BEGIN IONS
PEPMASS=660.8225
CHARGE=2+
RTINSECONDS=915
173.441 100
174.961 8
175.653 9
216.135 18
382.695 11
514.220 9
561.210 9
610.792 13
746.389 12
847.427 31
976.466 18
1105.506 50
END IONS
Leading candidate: SKEETQSENLR
How sure: highly likely, 90%
PTMs: none | Elemental formula: C52H89N17O23 | Precursor mass error: -1.0 ppm | Intensity explained: 45% | Cleavages seen: 4 of 10 | Protein: GTP diphosphokinase (relA, Q183H8) | Protein positions: 112-122 | Observed mass: 1319.630 Da | Stretches of unproven order: S1-K2, Q6-R11
Marked peaks:
- 216.135: b2
- 746.389: y6
- 847.427: y7
- 976.466: y8
- 1105.506: y9

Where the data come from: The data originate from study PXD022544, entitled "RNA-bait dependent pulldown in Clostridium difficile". Taxon: Clostridioides difficile 630. Recorded for this sample: strain: 630; material: cell lysate; extract: RNA-bait pull-down eluate (streptavidin beads). The peptides result from digestion with trypsin. Acquired on Orbitrap Fusion with HCD.